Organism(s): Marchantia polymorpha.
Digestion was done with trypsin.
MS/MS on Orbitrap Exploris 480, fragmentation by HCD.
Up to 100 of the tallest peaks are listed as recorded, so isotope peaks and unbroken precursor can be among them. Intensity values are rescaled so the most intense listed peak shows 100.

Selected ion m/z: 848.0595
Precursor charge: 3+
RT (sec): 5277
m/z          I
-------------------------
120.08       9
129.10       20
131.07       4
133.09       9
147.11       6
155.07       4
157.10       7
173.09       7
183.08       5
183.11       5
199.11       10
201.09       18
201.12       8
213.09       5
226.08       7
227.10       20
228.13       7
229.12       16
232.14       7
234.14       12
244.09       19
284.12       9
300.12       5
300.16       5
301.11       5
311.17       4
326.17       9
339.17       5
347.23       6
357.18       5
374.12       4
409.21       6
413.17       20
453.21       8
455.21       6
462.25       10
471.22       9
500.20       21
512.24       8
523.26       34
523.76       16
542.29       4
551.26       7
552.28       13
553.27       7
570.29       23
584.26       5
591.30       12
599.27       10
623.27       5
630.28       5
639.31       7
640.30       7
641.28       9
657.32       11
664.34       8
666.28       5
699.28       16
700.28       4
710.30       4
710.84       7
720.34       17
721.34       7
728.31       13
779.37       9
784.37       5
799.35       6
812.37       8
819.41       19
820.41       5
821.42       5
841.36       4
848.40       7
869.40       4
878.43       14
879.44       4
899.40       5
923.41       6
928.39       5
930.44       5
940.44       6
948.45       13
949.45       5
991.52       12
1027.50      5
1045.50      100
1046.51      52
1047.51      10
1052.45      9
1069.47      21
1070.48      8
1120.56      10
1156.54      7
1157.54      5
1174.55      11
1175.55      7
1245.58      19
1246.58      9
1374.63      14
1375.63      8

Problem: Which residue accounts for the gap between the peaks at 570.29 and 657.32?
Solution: Here the gap is 87.03, a match for serine (S) with its residue mass of 87.03.

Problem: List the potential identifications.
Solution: ENLNVSPDAEVEAEPEVEEDLSK
How sure: 99%

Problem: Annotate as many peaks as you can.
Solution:
ion	m/z
y1-H2O	129.10
y1	147.11
internal AE-CO	173.09
internal AE-H2O	183.08
internal LS-H2O	183.11
internal EP-CO	199.11
internal AE	201.09
internal LS	201.12
internal PD	213.09
b2-H2O	226.08
internal EP	227.10
internal NL	228.13
internal EV	229.12
y2	234.14
b2	244.09
internal PDA	284.12
internal SPD	300.12
internal AEV	300.16
internal PEV	326.17
b3-H2O	339.17
y3	347.23
b3	357.18
internal EED	374.12
internal PDAE	413.17
b4-H2O	453.21
internal EPEV	455.21
y4	462.25
b4	471.22
internal PDAEV	512.24
y9^2	523.26
y9^2 iso1	523.76
a5	542.29
b5-H2O	552.28
b5-NH3	553.27
b5	570.29
internal PEVEE	584.26
y5	591.30
b6-H2O	639.31
b6-NH3	640.30
internal PDAEVE	641.28
b6	657.32
internal PEVEED	699.28
internal PEVEED iso1	700.28
y6	720.34
y6 iso1	721.34
y7	819.41
y7 iso1	820.41
y7 iso2	821.42
b8	869.40
b9-NH3	923.41
y8-H2O	930.44
b9	940.44
y8	948.45
y8 iso1	949.45
y9-H2O	1027.50
y9	1045.50
y9 iso1	1046.51
y9 iso2	1047.51
b10-NH3	1052.45
b10	1069.47
b10 iso1	1070.48
y10-H2O	1156.54
y10-H2O iso1	1157.54
y10	1174.55
y10 iso1	1175.55
y11	1245.58
y11 iso1	1246.58
y12	1374.63
y12 iso1	1375.63